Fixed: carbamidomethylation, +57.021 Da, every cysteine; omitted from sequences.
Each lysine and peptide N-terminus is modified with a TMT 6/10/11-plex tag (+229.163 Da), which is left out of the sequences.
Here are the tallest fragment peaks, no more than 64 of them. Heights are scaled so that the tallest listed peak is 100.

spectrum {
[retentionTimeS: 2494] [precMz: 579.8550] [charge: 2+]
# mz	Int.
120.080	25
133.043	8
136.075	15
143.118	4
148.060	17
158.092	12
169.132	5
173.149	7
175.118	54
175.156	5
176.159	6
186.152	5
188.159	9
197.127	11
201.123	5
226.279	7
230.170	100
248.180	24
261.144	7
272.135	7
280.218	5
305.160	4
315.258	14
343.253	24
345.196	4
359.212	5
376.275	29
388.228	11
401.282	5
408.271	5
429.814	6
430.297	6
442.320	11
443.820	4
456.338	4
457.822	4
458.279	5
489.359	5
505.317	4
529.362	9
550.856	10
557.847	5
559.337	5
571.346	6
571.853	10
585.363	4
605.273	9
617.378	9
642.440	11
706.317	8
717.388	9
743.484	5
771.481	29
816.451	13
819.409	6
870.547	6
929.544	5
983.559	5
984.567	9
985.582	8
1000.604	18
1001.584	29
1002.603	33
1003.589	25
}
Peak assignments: 175.118: y1 +R, 388.228: y3 +VN, 717.388: y6 +SLE, 816.451: y7 +V, 343.253: b1 +L, 442.320: b2 +V, 642.440: b4 +SL, 771.481: b5 +E, 870.547: b6 +V, 158.092: y1-NH3, 272.135: y2-NH3, 315.258: a1, 743.484: a5, 571.346: precursor-NH3++, 230.170: tag ion
Best hit: LVSLEVNR
Estimated confidence: confident
Mods: only the fixed ones
Elemental formula: C48[13C]4H92N13[15N]O15
Error: -1.4 ppm
Backbone bonds with an ion: 6 of 7
From protein: BCL-6 corepressor-like protein 1 (BCORL1, Q5H9F3)
Species: Homo sapiens
Residues whose order the peaks leave open: S3-L4

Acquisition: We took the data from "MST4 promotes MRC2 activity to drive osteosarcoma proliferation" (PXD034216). The sample was obtained from Homo sapiens. The sample: strain: SaOS-2; material: osteosarcoma cells; tmt mix: MST4 overexpression and empty vector control, three replicates each. Protease: trypsin. The instrument in this experiment was Orbitrap Fusion; ions were fragmented by HCD.